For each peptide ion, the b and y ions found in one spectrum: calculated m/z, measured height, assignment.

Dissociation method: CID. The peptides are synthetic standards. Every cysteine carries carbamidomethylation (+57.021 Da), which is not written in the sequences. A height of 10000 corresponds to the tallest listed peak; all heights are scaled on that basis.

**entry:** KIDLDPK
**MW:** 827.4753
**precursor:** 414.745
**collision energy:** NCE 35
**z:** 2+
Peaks
147.113  349 = y1+
242.186  438 = b2+
244.166  1708 = y2+
293.166  76 = b5++
341.692  361 = b6++
350.697  133 = y6++
357.213  145 = b3+
359.193  25 = y3+
470.297  31 = b4+
472.277  356 = y4+
585.324  2881 = b5+
587.304  185 = y5+
682.377  10000 = b6+
700.388  1008 = y6+
$$$$

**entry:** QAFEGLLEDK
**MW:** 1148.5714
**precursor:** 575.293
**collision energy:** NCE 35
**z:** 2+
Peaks
200.103  566 = b2+
262.140  2438 = y2+
347.171  647 = b3+
391.182  3921 = y3+
402.211  164 = y7++
475.745  3242 = y8++
476.214  3242 = b4+
504.266  9253 = y4+
511.264  102 = y9++
533.235  88 = b5+
617.350  1190 = y5+
646.320  196 = b6+
674.372  10000 = y6+
759.404  266 = b7+
803.415  3657 = y7+
888.446  516 = b8+
950.483  3501 = y8+
1003.473  235 = b9+
1021.520  203 = y9+
$$$$

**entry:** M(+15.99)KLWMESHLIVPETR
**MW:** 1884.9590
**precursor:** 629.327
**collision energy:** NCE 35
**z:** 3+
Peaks
195.114  337 = b3++
203.108  21 = y3++
251.635  242 = y4++
276.138  6087 = b2+
276.167  6087 = y2+
301.169  144 = y5++
389.222  1903 = b3+
405.209  228 = y3+
414.253  30 = y7++
418.196  50 = b6++
461.712  148 = b7++
482.782  1177 = y8++
502.262  7701 = y4+
526.298  3436 = y9++
530.241  4476 = b8++
575.301  1388 = b4+
586.783  8693 = b9++
590.820  986 = y10++
601.330  7613 = y5+
643.325  3216 = b10++
656.340  1971 = y11++
692.859  5716 = b11++
706.341  614 = b5+
714.414  10000 = y6+
741.386  395 = b12++
749.380  6759 = y12++
805.907  5901 = b13++
805.922  5901 = y13++
827.499  4052 = y7+
835.384  1729 = b6+
856.431  323 = b14++
869.969  537 = y14++
922.416  793 = b7+
964.557  282 = y8+
1051.589  96 = y9+
1059.475  490 = b8+
1172.559  171 = b9+
1180.632  52 = y10+
1285.643  309 = b10+
1311.673  21 = y11+
1384.712  383 = b11+
$$$$

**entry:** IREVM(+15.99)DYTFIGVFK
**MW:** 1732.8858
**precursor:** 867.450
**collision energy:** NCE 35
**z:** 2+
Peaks
270.192  473 = b2+
294.181  1614 = y2+
393.250  695 = y3+
399.235  662 = b3+
406.239  215 = y7++
450.271  2488 = y4+
462.218  464 = b7++
498.303  547 = b4+
545.284  163 = y9++
563.355  2156 = y5+
586.276  603 = b9++
618.802  1033 = y10++
645.339  1649 = b5+
668.336  2188 = y11++
671.329  1724 = b11++
710.424  1952 = y6+
732.858  10000 = y12++
760.366  5532 = b6+
794.397  3914 = b13++
810.908  1008 = y13++
811.471  4045 = y7+
923.429  231 = b7+
974.535  4736 = y8+
1024.477  1472 = b8+
1089.562  851 = y9+
1171.545  2021 = b9+
1236.597  347 = y10+
1284.629  2644 = b10+
1335.665  488 = y11+
1341.651  1791 = b11+
1440.719  4165 = b12+
1464.708  387 = y12+
1587.788  1260 = b13+
$$$$

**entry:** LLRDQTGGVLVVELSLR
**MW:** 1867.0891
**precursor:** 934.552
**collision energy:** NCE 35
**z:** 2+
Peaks
288.203  420 = y2+
375.235  704 = y3+
383.277  1586 = b3+
421.230  220 = b8++
470.764  775 = b9++
488.319  8228 = y4+
498.303  5303 = b4+
514.329  292 = y9++
527.306  895 = b10++
571.351  302 = y11++
576.840  989 = b11++
617.362  2266 = y5+
626.362  1610 = b5+
626.375  1610 = b12++
716.430  3735 = y6+
727.410  992 = b6+
743.417  364 = y14++
747.438  586 = b14++
784.431  1732 = b7+
815.499  3538 = y7+
821.468  3755 = y15++
841.453  2153 = b8+
847.496  916 = b16++
878.010  2056 = y16++
928.583  2810 = y8+
940.521  1447 = b9+
1027.651  1486 = y9+
1053.605  2690 = b10+
1084.672  3113 = y10+
1141.694  5190 = y11+
1152.674  4221 = b11+
1242.742  4353 = y12+
1251.742  3276 = b12+
1370.800  6548 = y13+
1380.785  10000 = b13+
1485.827  4351 = y14+
1493.869  1247 = b14+
1580.901  1055 = b15+
1641.928  139 = y15+
1693.985  3083 = b16+
$$$$

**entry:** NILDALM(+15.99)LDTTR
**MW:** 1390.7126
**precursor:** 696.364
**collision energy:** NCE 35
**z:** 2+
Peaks
228.134  1447 = b2+
276.167  871 = y2+
341.218  2277 = b3+
377.214  2522 = y3+
433.226  84 = y7++
456.245  1207 = b4+
492.241  5215 = y4+
526.258  110 = y9++
527.282  1621 = b5+
582.800  6338 = y10++
605.325  4287 = y5+
639.342  961 = y11++
640.366  2834 = b6+
752.361  6333 = y6+
787.402  2354 = b7+
865.445  4712 = y7+
900.486  2869 = b8+
936.482  3269 = y8+
1015.513  3406 = b9+
1051.509  9233 = y9+
1116.561  1462 = b10+
1164.593  10000 = y10+
1217.608  832 = b11+
1277.677  17 = y11+
$$$$

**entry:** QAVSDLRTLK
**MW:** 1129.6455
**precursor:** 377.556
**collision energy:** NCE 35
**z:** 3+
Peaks
147.113  43 = y1+
181.126  3 = y3++
200.103  64 = b2+
259.176  34 = y4++
260.197  6 = y2+
299.171  59 = b3+
315.719  10000 = y5++
361.245  64 = y3+
373.232  72 = y6++
386.203  18 = b4+
416.748  3264 = y7++
436.235  11 = b8++
466.282  1081 = y8++
492.777  97 = b9++
501.230  883 = b5+
517.346  18 = y4+
614.314  4 = b6+
630.430  8 = y5+
$$$$

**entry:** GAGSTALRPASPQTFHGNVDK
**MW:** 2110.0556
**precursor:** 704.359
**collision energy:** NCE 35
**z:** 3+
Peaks
238.129  30 = y4++
262.140  396 = y2+
273.119  253 = b4+
335.169  362 = y6++
361.208  127 = y3+
374.167  190 = b5+
406.225  27 = b9++
441.743  170 = b10++
445.204  231 = b6+
459.227  640 = y8++
475.251  233 = y4+
485.259  377 = b11++
523.257  383 = y9++
532.273  2161 = y5+
558.288  204 = b7+
571.783  5742 = y10++
597.815  750 = b13++
615.299  1096 = y11++
648.339  984 = b14++
669.331  2769 = y6+
714.389  1509 = b8+
721.873  477 = b15++
777.395  3533 = y14++
790.402  983 = b16++
811.442  182 = b9+
816.400  1616 = y7+
818.913  401 = b17++
833.937  7920 = y15++
875.935  805 = b18++
882.479  703 = b10+
917.448  2313 = y8+
919.979  10000 = y17++
963.495  2085 = y18++
969.511  3232 = b11+
982.982  7285 = b20++
992.006  7124 = y19++
1027.524  94 = y20++
1045.506  290 = y9+
1066.564  138 = b12+
1142.559  912 = y10+
1194.623  270 = b13+
1229.591  128 = y11+
1295.670  170 = b14+
1300.628  34 = y12+
1397.681  275 = y13+
1442.739  233 = b15+
$$$$

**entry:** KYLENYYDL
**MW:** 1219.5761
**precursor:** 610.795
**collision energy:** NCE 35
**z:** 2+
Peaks
247.129  4563 = y2+
292.166  400 = b2+
324.671  3 = b5++
405.250  1691 = b3+
406.203  449 = b6++
410.192  2289 = y3+
487.735  648 = b7++
534.292  2661 = b4+
545.248  7852 = b8++
573.255  1855 = y4+
648.335  1593 = b5+
687.298  1641 = y5+
811.398  5430 = b6+
816.341  1476 = y6+
929.425  444 = y7+
974.462  10000 = b7+
1089.489  8442 = b8+
1092.488  65 = y8+
$$$$

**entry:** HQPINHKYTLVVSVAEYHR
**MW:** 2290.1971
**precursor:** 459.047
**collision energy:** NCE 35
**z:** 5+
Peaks
159.085  467 = y3+++
175.119  383 = y1+
182.092  17 = b3++
202.099  46 = y4+++
225.778  148 = y5+++
238.124  640 = y3++
238.634  640 = b4++
243.126  83 = b6+++
266.125  510 = b2+
287.812  457 = y7+++
302.646  450 = y4++
312.178  576 = y2+
320.835  1659 = y8+++
338.164  1580 = y5++
340.179  165 = b8+++
353.858  991 = y9+++
363.178  150 = b3+
364.185  323 = b6++
373.861  350 = b9+++
387.698  1492 = y6++
391.552  221 = y10+++
411.556  1992 = b10+++
425.235  205 = y11+++
428.233  557 = b7++
431.214  9219 = y7++
444.579  6426 = b11+++
475.241  705 = y3+
476.262  358 = b4+
477.602  1786 = b12+++
479.589  155 = y12+++
480.749  10000 = y8++
506.612  440 = b13+++
509.764  583 = b8++
522.288  278 = y13+++
530.283  3223 = y9++
539.635  483 = b14+++
560.288  908 = b9++
563.314  305 = b15+++
586.825  388 = y10++
590.305  230 = b5+
604.284  806 = y4+
605.988  1064 = y15+++
606.328  1064 = b16+++
616.830  1841 = b10++
660.683  53 = b17+++
666.365  2517 = b11++
675.321  1357 = y5+
676.034  623 = y17+++
706.369  180 = b18+++
715.899  196 = b12++
718.720  110 = y18+++
727.363  116 = b6+
759.415  256 = b13++
774.389  255 = y6+
782.928  190 = y13++
808.949  15 = b14++
844.468  50 = b15++
855.458  27 = b7+
861.421  234 = y7+
960.490  17 = y8+
990.521  4 = b17++
$$$$

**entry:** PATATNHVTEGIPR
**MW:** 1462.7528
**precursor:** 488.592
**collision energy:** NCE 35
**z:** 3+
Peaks
169.097  1254 = b2+
175.119  131 = y1+
193.132  10 = y3++
270.145  506 = b3+
272.172  952 = y2+
286.164  106 = y5++
336.687  186 = y6++
341.182  348 = b4+
347.169  5239 = b7++
385.256  379 = y3+
386.222  536 = y7++
396.704  5078 = b8++
442.230  2142 = b5+
442.277  2142 = y4+
447.227  1064 = b9++
454.751  712 = y8++
511.749  1293 = b10++
511.773  1293 = y9++
540.259  562 = b11++
556.273  287 = b6+
562.296  2151 = y10++
571.320  1993 = y5+
596.801  293 = b12++
597.815  2214 = y11++
645.328  172 = b13++
648.339  9019 = y12++
672.367  10000 = y6+
683.857  3081 = y13++
693.331  1704 = b7+
771.436  1077 = y7+
792.400  128 = b8+
893.448  16 = b9+
908.495  65 = y8+
1022.490  20 = b10+
1022.538  20 = y9+
1079.512  32 = b11+
1123.585  27 = y10+
1192.596  10 = b12+
$$$$